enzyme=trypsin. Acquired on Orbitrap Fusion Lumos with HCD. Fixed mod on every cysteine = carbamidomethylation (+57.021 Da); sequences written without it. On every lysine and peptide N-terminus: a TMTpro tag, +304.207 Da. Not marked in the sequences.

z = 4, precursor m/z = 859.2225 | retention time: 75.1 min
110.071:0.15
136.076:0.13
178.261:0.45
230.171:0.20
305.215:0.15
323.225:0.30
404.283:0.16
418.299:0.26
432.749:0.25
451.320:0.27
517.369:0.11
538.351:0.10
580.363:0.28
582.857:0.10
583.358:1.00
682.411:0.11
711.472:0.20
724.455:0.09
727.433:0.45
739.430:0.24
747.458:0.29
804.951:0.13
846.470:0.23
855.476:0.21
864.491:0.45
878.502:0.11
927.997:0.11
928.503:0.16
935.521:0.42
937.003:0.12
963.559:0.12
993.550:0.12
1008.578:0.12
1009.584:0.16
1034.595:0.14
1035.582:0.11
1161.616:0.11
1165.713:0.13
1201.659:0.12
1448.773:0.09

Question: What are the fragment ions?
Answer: y1 +K (451.320), y2 +E (580.363), y3 +F (727.433), y4 +H (864.491), y4²⁺ (432.749), y5 +V (963.559), y6 +A (1034.595), y10 (1448.773), b5 (1165.713), b5²⁺ (583.358), b7²⁺ +PT (682.411), b8²⁺ +N (739.430), b9²⁺ +M (804.951), b10²⁺ +T (855.476), b11²⁺ +Y (937.003), b12²⁺ +I (993.550), b11-H2O²⁺ (927.997), imm H (110.071), imm Y (136.076), cleaved tag (305.215), b11-H2O²⁺ 13C (928.503)

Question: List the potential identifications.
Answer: AKELDPTNMTYITNQAAVHFEK, probability 0.99

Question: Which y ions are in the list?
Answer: y1, y2, y3, y4, y5, y6 and y10.